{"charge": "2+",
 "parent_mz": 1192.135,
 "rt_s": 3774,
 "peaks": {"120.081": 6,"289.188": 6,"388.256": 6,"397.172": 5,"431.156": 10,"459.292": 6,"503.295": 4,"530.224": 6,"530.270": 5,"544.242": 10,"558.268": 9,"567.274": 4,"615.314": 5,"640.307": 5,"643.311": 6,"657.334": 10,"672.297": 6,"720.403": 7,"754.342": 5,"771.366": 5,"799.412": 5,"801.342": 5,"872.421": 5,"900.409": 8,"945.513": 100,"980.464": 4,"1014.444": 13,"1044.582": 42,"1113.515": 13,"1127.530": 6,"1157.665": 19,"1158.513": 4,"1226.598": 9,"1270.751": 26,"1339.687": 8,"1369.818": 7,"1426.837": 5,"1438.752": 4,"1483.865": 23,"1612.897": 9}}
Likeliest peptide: VFD(-h2o)GELQEGGVLIVPQNFAVAAK
Chance of being right: 0.45
Also possible: VFDGE(-h2o)LQEGGVLIVPQNFAVAAK (0.40)
Source protein: Glycinin G2 (GY2, P04405) | Protein positions: 391-413 | Organism: Glycine max | Observed mass: 2382.255 Da
Ion assignments under the best match: 289.188 y3 | 388.256 y4 | 459.292 y5 | 720.403 y7 | 945.513 y9 | 1044.582 y10 | 1157.665 y11 | 1270.751 y12 | 1369.818 y13 | 1426.837 y14 | 1483.865 y15 | 1612.897 y16 | 530.224 b5 | 643.311 b6 | 771.366 b7 | 900.409 b8 | 1014.444 b10 | 1113.515 b11 | 1226.598 b12 | 1339.687 b13 | 1438.752 b14 | 754.342 b7-NH3 | 615.314 a6 | 397.172 internal D(-h2o)GEL | 431.156 internal FD(-h2o)GE | 558.268 internal PQNFA | 657.334 internal PQNFAV | 120.081 imm F

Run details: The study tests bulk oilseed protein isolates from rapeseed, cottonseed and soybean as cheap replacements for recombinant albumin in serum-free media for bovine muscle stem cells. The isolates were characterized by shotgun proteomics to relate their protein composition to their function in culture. Sample details: organism: Glycine max; material: soybean protein isolate; extract: alkaline extraction, acid precipitation, soluble at pH 7.2, ultrafiltration 3 kDa. Digested with trypsin. How were the spectra acquired? On Orbitrap Exploris 480, using HCD.